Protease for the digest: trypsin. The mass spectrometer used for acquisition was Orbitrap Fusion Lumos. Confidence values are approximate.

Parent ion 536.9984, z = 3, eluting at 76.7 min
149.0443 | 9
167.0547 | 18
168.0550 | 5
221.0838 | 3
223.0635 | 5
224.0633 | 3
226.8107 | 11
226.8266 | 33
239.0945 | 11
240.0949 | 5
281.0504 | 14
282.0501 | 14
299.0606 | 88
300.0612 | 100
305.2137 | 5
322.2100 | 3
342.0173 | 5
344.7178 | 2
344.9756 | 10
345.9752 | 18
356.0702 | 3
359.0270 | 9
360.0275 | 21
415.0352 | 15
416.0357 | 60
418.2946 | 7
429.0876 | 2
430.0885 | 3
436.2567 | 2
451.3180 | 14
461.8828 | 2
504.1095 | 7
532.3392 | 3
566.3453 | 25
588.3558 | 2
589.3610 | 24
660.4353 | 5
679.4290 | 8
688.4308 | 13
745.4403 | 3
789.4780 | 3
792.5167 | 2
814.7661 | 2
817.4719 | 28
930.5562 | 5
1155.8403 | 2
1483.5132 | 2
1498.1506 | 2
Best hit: (+304.21)-LNGVELLDK(+304.21), very strong
Mods: a TMTpro tag on the N-terminus and a TMTpro tag on K9; Formula: C60[13C]14H127N13[15N]4O21; Calculated mass: 1607.9744 Da; Error: -0.6 ppm; Explained intensity: 22%; Backbone bonds with an ion: 8 of 8; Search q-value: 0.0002; Observed mass: 1607.973 Da; Order taken from the database: none
Fragment annotation:
m/z 305.2137: tag ion
m/z 418.2946: b1
m/z 451.3180: y1
m/z 532.3392: b2
m/z 566.3453: y2
m/z 589.3610: b3
m/z 660.4353: a4
m/z 679.4290: y3
m/z 688.4308: b4
m/z 789.4780: a5
m/z 792.5167: y4
m/z 817.4719: b5
m/z 930.5562: b6